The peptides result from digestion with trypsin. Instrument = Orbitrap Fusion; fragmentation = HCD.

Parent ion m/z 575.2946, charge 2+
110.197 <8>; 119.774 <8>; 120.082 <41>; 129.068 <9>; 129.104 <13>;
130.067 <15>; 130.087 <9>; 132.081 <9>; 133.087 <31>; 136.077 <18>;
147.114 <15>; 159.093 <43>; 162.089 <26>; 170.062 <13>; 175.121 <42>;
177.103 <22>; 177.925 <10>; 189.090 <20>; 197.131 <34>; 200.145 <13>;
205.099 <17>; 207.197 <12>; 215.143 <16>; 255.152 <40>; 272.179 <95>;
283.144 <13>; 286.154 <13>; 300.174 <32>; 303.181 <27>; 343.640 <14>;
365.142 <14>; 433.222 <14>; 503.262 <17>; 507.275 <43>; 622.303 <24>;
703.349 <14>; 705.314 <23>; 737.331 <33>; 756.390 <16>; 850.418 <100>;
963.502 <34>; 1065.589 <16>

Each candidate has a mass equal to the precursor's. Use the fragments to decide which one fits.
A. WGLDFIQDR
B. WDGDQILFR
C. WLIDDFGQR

Choose C, WLIDDFGQR. Matched b and y ion counts: 2 for A, 2 for B and 8 for C.

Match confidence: high
Fragment matches:
850.418 y7
272.179 a2
159.093 immonium W
507.275 y4
175.121 y1
120.082 immonium F
963.502 y8
737.331 y6
300.174 b2
303.181 y2
622.303 y5
177.103 internal FG-CO
205.099 internal FG
286.154 y2-NH3